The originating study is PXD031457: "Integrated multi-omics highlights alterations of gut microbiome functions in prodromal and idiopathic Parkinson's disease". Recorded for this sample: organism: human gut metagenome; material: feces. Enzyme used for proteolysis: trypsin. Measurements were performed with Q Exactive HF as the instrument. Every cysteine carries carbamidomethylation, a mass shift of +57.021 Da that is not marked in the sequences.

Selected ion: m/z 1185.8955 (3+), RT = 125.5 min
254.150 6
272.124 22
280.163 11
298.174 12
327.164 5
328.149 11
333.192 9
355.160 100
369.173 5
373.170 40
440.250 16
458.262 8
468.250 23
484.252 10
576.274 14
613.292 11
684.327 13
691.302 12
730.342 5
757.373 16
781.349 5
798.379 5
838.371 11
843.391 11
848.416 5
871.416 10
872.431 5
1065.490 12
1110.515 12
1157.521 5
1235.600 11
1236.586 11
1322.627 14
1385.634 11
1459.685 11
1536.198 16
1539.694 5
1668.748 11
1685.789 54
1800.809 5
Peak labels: {"y2": 333.192, "y4": 576.274, "y5": 691.302, "y6": 838.371, "y8": 1065.490, "y10": 1235.600, "y11": 1322.627, "y12": 1459.685, "y12++": 730.342, "y14": 1685.789, "y14++": 843.391, "y15": 1800.809, "b3": 272.124, "b4": 373.170, "y14-NH3": 1668.748, "b4-H2O": 355.160, "b5-H2O": 468.250}
Peptide matches:
1) DVGTIPALWEANM[Oxidation]EVLDPEHSGINLFDENWK [probable, 90%]
Modified residues: oxidation on M13; Chemical formula: C159H235N39O52S; Monoisotopic mass: 3554.6664 Da; Mass error: -0.5 ppm; Backbone bonds with an ion: 12 of 30; Neutral mass: 3554.665 Da; Residues whose order the peaks leave open: D1-G3, I5-L16, P18-E19, G22-I23, N24-L25, E28-N29, W30-K31